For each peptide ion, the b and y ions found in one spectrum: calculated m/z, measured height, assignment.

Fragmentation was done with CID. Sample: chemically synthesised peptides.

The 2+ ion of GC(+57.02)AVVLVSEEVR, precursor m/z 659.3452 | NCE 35
218.06 4 b2
274.19 12 y2
289.10 15 b3
388.16 28 b4
403.23 15 y3
416.23 1 y7++
465.77 1 y8++
487.23 37 b5
515.30 1 y9++
532.27 41 y4
550.82 1 y10++
600.32 54 b6
619.30 100 y5
630.83 7 y11++
699.39 74 b7
718.37 67 y6
786.42 34 b8
831.46 77 y7
915.46 7 b9
930.53 70 y8
1029.59 18 y9
1044.50 18 b10
1100.63 11 y10
1143.57 21 b11

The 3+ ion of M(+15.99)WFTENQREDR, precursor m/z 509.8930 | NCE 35
175.12 6 y1
288.15 1 y4++
290.15 8 y2
334.12 18 b2
352.18 2 y5++
409.20 8 y6++
473.72 12 y7++
481.19 13 b3
524.24 65 y8++
555.25 1 b8++
582.24 1 b4
597.78 100 y9++
619.77 4 b9++
677.28 5 b10++
690.82 24 y10++
703.35 1 y5
817.39 1 y6
825.32 1 b6

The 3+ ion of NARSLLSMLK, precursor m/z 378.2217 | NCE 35
147.11 3 y1
171.60 1 b3++
186.09 4 b2
196.12 1 y3++
215.11 3 b4++
239.64 17 y4++
260.20 6 y2
271.66 16 b5++
296.18 22 y5++
328.20 34 b6++
342.19 4 b3
352.72 16 y6++
391.24 11 y3
396.24 2 y7++
429.22 5 b4
437.23 3 b8++
474.29 25 y8++
478.27 100 y4
493.78 5 b9++
509.81 22 y9++
542.30 23 b5
591.35 37 y5
655.39 5 b6
704.44 1 y6
742.42 1 b7
791.47 1 y7
873.46 1 b8

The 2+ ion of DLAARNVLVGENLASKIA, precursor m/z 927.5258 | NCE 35
300.16 1 b3
331.23 2 y3
371.19 1 b4
418.27 2 y4
489.30 2 y5
501.28 1 y10++
505.29 1 b10++
527.29 3 b5
602.39 1 y6
607.36 1 y12++
626.84 3 b12++
641.34 3 b6
664.38 1 y13++
683.38 8 b13++
716.43 4 y7
718.90 3 b14++
740.40 10 b7
742.43 1 y14++
762.41 3 b15++
777.95 2 y15++
813.47 10 y16++
826.46 7 b16++
845.47 2 y8
853.49 21 b8
870.01 25 y17++
883.00 100 b17++
902.49 13 y9
952.56 51 b9
1001.56 5 y10
1009.58 4 b10
1114.65 4 y11
1138.62 16 b11
1213.72 1 y12
1252.66 8 b12
1327.76 1 y13
1365.75 14 b13
1436.79 23 b14
1483.86 1 y14
1523.82 13 b15
1554.90 1 y15
1625.93 1 y16
1651.91 3 b16

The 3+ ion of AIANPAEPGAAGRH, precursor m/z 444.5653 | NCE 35
156.08 1 y1
185.10 10 y3++
185.13 10 b2
220.62 1 y4++
256.14 3 y5++
256.17 3 b3
312.18 1 y2
333.18 6 y7++
369.20 1 y3
370.21 5 b4
397.70 1 y8++
433.22 2 y9++
440.24 1 y4
467.26 1 b5
481.74 28 y10++
511.27 1 y5
538.77 16 y11++
568.30 1 y6
574.28 100 y12++
588.81 1 b13++
630.83 1 y13++
665.35 2 y7
667.34 1 b7
794.39 1 y8
821.42 1 b9
892.45 1 b10
962.48 1 y10
963.49 1 b11

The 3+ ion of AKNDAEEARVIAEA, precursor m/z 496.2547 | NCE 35
200.14 1 b2
215.11 1 b4++
219.10 2 y2
250.63 1 b5++
290.13 7 y3
314.18 1 b3
315.15 1 b6++
365.22 1 y7++
379.67 1 b7++
403.22 2 y4
415.19 2 b8++
429.21 1 b4
429.74 2 y8++
494.26 1 y9++
500.25 1 b5
502.29 1 y5
542.77 2 b10++
587.29 1 y11++
599.31 33 b11++
629.29 1 b6
634.83 31 b12++
644.31 1 y12++
658.39 1 y6
699.35 100 b13++
708.36 2 y13++
729.43 1 y7
758.33 1 b7
829.37 1 b8
858.47 1 y8
985.47 1 b9
987.51 1 y9
1173.57 1 y11
1197.62 1 b11

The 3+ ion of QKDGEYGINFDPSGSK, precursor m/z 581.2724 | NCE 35
215.11 1 b4++
234.14 6 y2
238.13 3 y5++
257.16 3 b2
291.17 3 y3
295.64 1 y6++
361.16 2 b6++
369.18 6 y7++
372.19 2 b3
378.20 3 y4
389.67 3 b7++
426.20 31 y8++
429.21 4 b4
446.21 35 b8++
475.25 57 y5
482.74 10 y9++
503.24 39 b9++
511.25 8 y10++
558.25 9 b5
576.77 1 b10++
590.28 42 y6
592.78 14 y11++
634.28 37 b11++
657.30 5 y12++
721.32 5 b6
726.33 7 b13++
737.35 59 y7
743.33 10 y14++
754.84 2 b14++
778.34 24 b7
798.35 8 b15++
807.38 5 y15++
851.39 100 y8
891.42 20 b8
964.47 2 y9
1005.46 3 b9
1021.49 2 y10
1152.53 1 b10
1184.56 1 y11
1267.56 1 b11

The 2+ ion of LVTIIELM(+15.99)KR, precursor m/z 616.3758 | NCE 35
175.12 1 y1
213.16 6 b2
303.21 3 y2
314.21 11 b3
346.69 1 y5++
403.23 12 y6++
427.29 9 b4
450.25 8 y3
459.78 13 y7++
510.30 100 y8++
529.32 1 b9++
540.38 3 b5
559.83 14 y9++
563.33 20 y4
669.42 3 b6
692.38 42 y5
782.50 2 b7
805.46 64 y6
918.54 14 y7
929.54 1 b8
1019.59 28 y8
1057.63 1 b9
1118.66 1 y9

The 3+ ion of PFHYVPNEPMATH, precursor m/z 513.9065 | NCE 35
156.08 8 y1
191.60 1 b3++
230.10 1 y4++
245.13 1 b2
257.12 2 y2
273.13 1 b4++
278.63 59 y5++
322.66 23 b5++
328.16 8 y3
343.15 1 y6++
371.19 5 b6++
382.19 4 b3
400.17 3 y7++
428.21 16 b7++
448.70 100 y8++
459.20 14 y4
492.73 85 b8++
498.23 5 y9++
541.26 3 b9++
545.25 9 b4
556.25 98 y5
579.77 1 y10++
606.78 1 b10++
642.30 2 b11++
644.32 76 b5
648.30 1 y11++
685.30 8 y6
692.82 4 b12++
741.37 2 b6
799.34 4 y7
855.41 7 b7
896.39 7 y8
984.46 20 b8
1384.64 1 b12

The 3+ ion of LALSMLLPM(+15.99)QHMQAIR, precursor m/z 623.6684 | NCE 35
185.13 3 b2
244.15 3 y4++
288.20 1 y2
298.21 8 b3
359.24 2 y3
378.20 1 y6++
385.24 14 b4
442.23 2 y7++
487.30 3 y4
516.29 49 b5
564.28 100 y9++
618.34 7 y5
620.82 1 y10++
626.33 1 b11++
629.37 7 b6
677.36 76 y11++
691.85 2 b12++
742.45 60 b7
742.88 60 y12++
755.40 4 y6
786.40 98 y13++
791.40 4 b14++
839.51 3 b8
842.94 43 y14++
847.94 47 b15++
878.46 13 y15++
883.46 4 y7
986.54 3 b9
1030.49 5 y8
1114.60 1 b10
1127.54 1 y9

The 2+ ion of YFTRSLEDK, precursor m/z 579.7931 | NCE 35
252.64 1 y4++
262.14 38 y2
296.15 1 y5++
311.14 4 b2
328.16 1 b5++
374.20 1 y6++
384.71 1 b6++
391.18 3 y3
412.19 1 b3
424.73 4 y7++
449.23 1 b7++
498.26 14 y8++
504.27 2 y4
506.74 2 b8++
568.29 7 b4
591.30 4 y5
655.32 3 b5
747.40 3 y6
768.40 16 b6
848.45 25 y7
897.45 100 b7
995.52 6 y8
1012.47 56 b8

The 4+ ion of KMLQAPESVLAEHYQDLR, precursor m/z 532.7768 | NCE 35
175.12 1 y1
187.12 1 b3++
202.12 1 y3++
251.15 3 b4++
260.14 1 b2
266.15 1 y4++
286.66 6 b5++
288.20 14 y2
335.19 4 b6++
344.50 1 y8+++
347.68 1 y5++
373.23 4 b3
382.20 9 y9+++
399.71 8 b7++
403.23 1 y3
415.22 6 y10+++
416.21 2 y6++
443.23 5 b8++
444.23 13 y11+++
478.92 6 b13+++
480.73 9 y7++
487.24 1 y12+++
492.76 14 b9++
501.29 12 b4
516.25 29 y8++
549.30 5 b10++
572.32 100 b5
572.79 100 y9++
575.96 2 b15+++
584.82 7 b11++
585.96 4 y15+++
614.30 3 b16+++
622.33 13 y10++
623.65 5 y16+++
649.34 1 b12++
665.84 37 y11++
667.34 7 y17+++
669.38 2 b6
694.35 1 y5
730.36 8 y12++
778.89 21 y13++
798.42 5 b7
799.41 3 b14++
814.41 1 y14++
831.41 1 y6
863.44 1 b15++
878.44 1 y15++
885.45 3 b8
934.98 1 y16++
960.45 1 y7
984.52 3 b9
1000.50 1 y17++
1031.49 1 y8
1144.57 1 y9

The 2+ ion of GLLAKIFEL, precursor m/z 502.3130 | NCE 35
171.11 18 b2
242.17 3 b5++
261.14 24 y2
284.20 43 b3
325.20 1 y5++
355.23 24 b4
360.72 3 y6++
372.24 5 b7++
408.21 23 y3
417.26 100 y7++
436.77 53 b8++
473.80 61 y8++
483.33 7 b5
521.30 10 y4
596.41 14 b6
649.39 41 y5
720.43 88 y6
743.48 54 b7
833.51 80 y7
872.52 69 b8